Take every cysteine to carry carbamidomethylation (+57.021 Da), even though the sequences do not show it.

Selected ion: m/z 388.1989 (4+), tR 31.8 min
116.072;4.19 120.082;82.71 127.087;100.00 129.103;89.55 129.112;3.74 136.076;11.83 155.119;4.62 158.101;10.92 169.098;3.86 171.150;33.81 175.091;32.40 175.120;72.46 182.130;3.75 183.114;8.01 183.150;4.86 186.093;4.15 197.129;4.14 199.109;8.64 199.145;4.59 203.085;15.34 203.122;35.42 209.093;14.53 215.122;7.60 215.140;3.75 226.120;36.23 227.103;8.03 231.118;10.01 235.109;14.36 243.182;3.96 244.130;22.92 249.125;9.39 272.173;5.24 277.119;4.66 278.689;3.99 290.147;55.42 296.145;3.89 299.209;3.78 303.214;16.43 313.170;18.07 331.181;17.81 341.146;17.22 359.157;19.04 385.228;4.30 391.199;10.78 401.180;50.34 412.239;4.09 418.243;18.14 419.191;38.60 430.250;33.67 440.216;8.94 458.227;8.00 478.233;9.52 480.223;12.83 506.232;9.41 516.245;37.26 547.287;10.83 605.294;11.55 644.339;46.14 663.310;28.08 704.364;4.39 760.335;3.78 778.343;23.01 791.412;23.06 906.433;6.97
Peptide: KAMVVDKDFPEDR
Confidence: 99%
Modifications: none
Matched intensity: 61%
Bonds covered: 9 of 12
Order not shown by the fragments: K1-M3, V5-D6
Peak annotations: {"y1": 175.120, "y2": 290.147, "y3": 419.191, "y4": 516.245, "y5": 663.310, "y6": 778.343, "y7": 906.433, "b3": 331.181, "b4": 430.250, "b6": 644.339, "y3-H2O": 401.180, "y6-H2O": 760.335, "b2-H2O": 182.130, "b2-NH3": 183.114, "b3-H2O": 313.170, "b4-H2O": 412.239, "int. VV-CO": 171.150, "int. AM-CO": 175.091, "int. PE-CO": 199.109, "int. VV": 199.145, "int. AM": 203.085, "int. MV-CO": 203.122, "int. PE-H2O": 209.093, "int. PE": 227.103, "int. MV": 231.118, "int. DK": 244.130, "int. DKD": 359.157, "int. KDF": 391.199, "int. VDKD": 458.227, "immonium F": 120.082, "immonium R": 129.112}

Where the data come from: The specimen is from Homo sapiens. Note that fragmentation was by HCD.